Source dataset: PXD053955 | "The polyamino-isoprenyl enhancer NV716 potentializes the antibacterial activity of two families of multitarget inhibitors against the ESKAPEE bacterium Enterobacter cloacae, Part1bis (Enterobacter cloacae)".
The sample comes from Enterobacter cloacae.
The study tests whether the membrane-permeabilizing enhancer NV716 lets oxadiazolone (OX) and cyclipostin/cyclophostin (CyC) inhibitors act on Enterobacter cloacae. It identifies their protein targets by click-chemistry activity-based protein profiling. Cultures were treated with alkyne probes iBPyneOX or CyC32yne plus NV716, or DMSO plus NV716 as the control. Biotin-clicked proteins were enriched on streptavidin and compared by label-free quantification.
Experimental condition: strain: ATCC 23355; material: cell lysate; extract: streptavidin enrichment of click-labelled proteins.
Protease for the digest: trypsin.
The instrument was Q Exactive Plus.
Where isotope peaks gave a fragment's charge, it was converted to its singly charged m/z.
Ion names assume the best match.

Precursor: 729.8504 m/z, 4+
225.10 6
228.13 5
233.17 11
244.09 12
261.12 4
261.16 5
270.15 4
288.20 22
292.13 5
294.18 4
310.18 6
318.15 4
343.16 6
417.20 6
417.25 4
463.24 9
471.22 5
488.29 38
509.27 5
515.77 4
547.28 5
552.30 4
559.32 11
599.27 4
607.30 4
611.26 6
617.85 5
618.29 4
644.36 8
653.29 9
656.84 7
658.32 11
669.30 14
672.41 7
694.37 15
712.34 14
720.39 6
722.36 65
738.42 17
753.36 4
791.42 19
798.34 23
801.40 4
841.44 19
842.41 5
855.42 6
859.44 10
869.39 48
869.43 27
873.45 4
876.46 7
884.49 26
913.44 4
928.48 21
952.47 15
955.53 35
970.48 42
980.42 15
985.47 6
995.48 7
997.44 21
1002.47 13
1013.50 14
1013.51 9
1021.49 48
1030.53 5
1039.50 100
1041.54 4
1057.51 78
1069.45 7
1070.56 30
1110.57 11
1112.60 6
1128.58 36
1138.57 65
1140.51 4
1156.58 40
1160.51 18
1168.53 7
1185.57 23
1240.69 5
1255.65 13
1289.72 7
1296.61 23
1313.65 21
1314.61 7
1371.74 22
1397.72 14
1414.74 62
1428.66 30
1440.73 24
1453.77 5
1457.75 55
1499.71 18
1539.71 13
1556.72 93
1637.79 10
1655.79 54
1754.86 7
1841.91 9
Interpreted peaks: no assignments
Peptide candidates: no peptide assigned
Measured neutral mass: 2915.372 Da